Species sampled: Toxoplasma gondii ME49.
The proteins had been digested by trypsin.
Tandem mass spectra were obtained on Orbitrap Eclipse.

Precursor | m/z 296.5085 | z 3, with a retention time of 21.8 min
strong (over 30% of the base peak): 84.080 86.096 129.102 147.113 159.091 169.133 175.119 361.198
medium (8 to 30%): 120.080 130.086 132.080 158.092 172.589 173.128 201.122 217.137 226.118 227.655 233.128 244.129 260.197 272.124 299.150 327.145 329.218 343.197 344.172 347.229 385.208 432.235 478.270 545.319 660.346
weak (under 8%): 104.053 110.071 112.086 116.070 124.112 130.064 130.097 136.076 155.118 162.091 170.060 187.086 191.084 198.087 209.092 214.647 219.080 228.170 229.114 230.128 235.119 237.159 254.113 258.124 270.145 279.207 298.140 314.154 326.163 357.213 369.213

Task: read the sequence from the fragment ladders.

Precursor m/z 296.5085 at 3+ works out to 886.504 Da neutral mass.

y ladder, read from the C-terminal end, beginning with water plus a proton (19.018):
y1 175.119: +156.101 = R
y2 361.198: +186.079 = W
y3 432.235: +71.037 = A
y4 545.319: +113.084 = L/I
y5 660.346: +115.027 = D
From: last y ion; to: whole peptide (MH+); difference: 227.16 = possibly K + V (order not shown)

Reading from the N-terminal end, the b series starts at a proton (1.007):
b2 228.170: +227.163 = possibly K + V (order not shown)
b3 343.197: +115.027 = D

Reading, N- to C-terminus: [227.163]DLAWR (unresolved stretches are given as masses). L = Leu or Ile.

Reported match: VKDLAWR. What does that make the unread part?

Gap 227.163 -> VK (227.163)
The whole peptide comes to 886.502 Da, against 886.504 measured.

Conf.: 0.98
Fragment assignments: 84.080 imm K-NH3 | 86.096 imm L/I | 112.086 imm R-NH3 | 158.092 y(1)-NH3 | 159.091 imm W | 172.589 y(2)-NH3²⁺ | 175.119 y(1) | 228.170 b(2) | 343.197 b(3) | 344.172 y(2)-NH3 | 357.213 int(KDL) | 361.198 y(2) | 432.235 y(3) | 545.319 y(4) | 660.346 y(5)